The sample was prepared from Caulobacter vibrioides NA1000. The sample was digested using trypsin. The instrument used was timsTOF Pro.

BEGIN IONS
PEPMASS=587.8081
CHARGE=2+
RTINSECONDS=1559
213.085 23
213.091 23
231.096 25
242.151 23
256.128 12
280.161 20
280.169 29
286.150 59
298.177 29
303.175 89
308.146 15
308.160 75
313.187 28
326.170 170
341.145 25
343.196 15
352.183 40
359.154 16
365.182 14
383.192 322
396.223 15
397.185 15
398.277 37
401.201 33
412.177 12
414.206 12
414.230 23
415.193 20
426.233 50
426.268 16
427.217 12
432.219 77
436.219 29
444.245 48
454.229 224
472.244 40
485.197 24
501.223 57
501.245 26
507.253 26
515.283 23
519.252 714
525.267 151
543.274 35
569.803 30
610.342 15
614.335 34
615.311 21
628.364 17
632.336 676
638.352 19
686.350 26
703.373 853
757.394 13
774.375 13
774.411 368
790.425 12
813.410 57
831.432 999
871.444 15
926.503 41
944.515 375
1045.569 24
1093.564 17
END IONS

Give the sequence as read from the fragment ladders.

Neutral mass 1173.602 Da (precursor m/z 587.8081, 2+).

y series | from C-terminus | start H2O + H+ (19.018):
y2 303.175: +284.157 = a gap that could be Q + R
y3 432.219: +129.044 = E
y4 519.252: +87.033 = S
y5 632.336: +113.084 = L/I
y6 703.373: +71.037 = A
y7 774.411: +71.038 = A
y8 831.432: +57.021 = G
y9 944.515: +113.083 = L/I
y10 1045.569: +101.054 = T
Step from the last y ion to MH+: 129.04 = E

b-ion series, N-terminus onward, starting at 1.007 (a proton):
b2 231.096: +230.089 = a gap that could be E + T
b4 401.201: +170.105 = a gap that could be A + V, or G + L/I
b5 472.244: +71.043 = A
b6 543.274: +71.030 = A

These singly charged ions give only part of the sequence: ETLGAALSE<284.157>. Read L as L or I.

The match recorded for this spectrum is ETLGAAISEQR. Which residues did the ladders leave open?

284.157 Da is QR, whose residues add up to 284.160.
The peptide's calculated mass is 1173.599 Da.

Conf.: 99%
Peak identities:
y8: 831.432
y6: 703.373
y4: 519.252
y5: 632.336
y9: 944.515
y7: 774.411
b4-H2O: 383.192
b5-H2O: 454.229
b3-H2O: 326.170
b6-H2O: 525.267
y2: 303.175
y3: 432.219
y5-NH3++: 308.160
y2-NH3: 286.150
y8-H2O: 813.410
a5: 444.245
y9-H2O: 926.503
b5: 472.244
b6: 543.274
y5-H2O: 614.335
b4: 401.201
LGAA internal: 313.187
y6-NH3: 686.350
y4-H2O: 501.245
b2: 231.096
y10: 1045.569
LGA internal: 242.151
a6: 515.283
b2-H2O: 213.085
y5-NH3: 615.311
y3-NH3: 415.193
b7-H2O: 638.352
TLGA internal: 343.196
y7-NH3: 757.394
y3-H2O: 414.206